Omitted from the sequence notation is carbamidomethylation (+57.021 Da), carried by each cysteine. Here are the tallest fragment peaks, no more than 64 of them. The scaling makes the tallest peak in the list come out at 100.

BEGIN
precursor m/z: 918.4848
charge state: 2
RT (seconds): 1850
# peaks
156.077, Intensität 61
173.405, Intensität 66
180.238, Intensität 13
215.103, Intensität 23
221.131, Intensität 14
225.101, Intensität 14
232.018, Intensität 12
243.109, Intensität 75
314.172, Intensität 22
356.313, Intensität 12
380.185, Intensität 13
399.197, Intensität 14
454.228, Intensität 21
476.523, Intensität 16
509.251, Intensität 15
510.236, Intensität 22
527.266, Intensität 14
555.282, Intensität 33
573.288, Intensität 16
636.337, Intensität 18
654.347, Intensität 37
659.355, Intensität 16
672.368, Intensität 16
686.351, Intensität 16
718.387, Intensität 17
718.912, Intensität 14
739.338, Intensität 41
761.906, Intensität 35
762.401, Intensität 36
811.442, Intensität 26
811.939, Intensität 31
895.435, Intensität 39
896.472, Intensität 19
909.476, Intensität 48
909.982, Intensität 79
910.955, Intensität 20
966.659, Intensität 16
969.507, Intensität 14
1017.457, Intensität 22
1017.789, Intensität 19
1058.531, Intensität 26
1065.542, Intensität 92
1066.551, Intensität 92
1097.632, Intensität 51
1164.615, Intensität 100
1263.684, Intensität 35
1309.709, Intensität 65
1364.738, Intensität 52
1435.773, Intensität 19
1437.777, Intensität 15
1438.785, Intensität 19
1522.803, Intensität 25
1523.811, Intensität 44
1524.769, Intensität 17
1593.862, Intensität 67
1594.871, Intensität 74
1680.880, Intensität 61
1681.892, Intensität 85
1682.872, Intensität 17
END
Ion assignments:
m/z 156.077: y1 +H
m/z 243.109: y2 +S
m/z 399.197: y4 +GV
m/z 527.266: y5 +Q
m/z 739.338: y7 +PD
m/z 895.435: y8 +R
m/z 1065.542: y10 +GL
m/z 1164.615: y11 +V
m/z 1263.684: y12 +V
m/z 1364.738: y13 +T
m/z 1435.773: y14 +A
m/z 718.387: y14 2+
m/z 1522.803: y15 +S
m/z 761.906: y15 2+
m/z 811.442: y16 2+ +V
m/z 215.103: b2 +DV
m/z 314.172: b3 +V
m/z 573.288: b6 +SAT
m/z 672.368: b7 +V
m/z 1097.632: b11
m/z 1309.709: b13 +PD
m/z 1437.777: b14 +Q
m/z 1593.862: b16 +GV
m/z 1680.880: b17 +S
m/z 225.101: y2-H2O
m/z 509.251: y5-H2O
m/z 510.236: y5-NH3
m/z 454.228: b5-H2O
m/z 555.282: b6-H2O
m/z 654.347: b7-H2O
m/z 909.476: parent-H2O 2+
m/z 909.982: parent-NH3 2+
m/z 762.401: y15 2+ 13C
m/z 811.939: y16 2+ 13C
m/z 1066.551: y10 13C
m/z 1438.785: b14 13C
m/z 1523.811: y15 13C
m/z 1594.871: b16 13C
m/z 1681.892: b17 13C
Match: DVVSATVVGLRPDQGVSH
P(correct): 99%
Calculated mass: 1834.9537 Da; Backbone bonds with an ion: 13 of 17; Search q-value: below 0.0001; Source protein: Ribonuclease J 1 (rnjA, A0A0D8FVU2); Taxon: Ferrimicrobium acidiphilum; Observed mass: 1834.955 Da

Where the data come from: Origin (species): Ferrimicrobium acidiphilum DSM 19497. Experimental condition: strain: DSM 19497; material: cells. Protease used: trypsin. Precursors were fragmented using HCD; instrument: Orbitrap Fusion.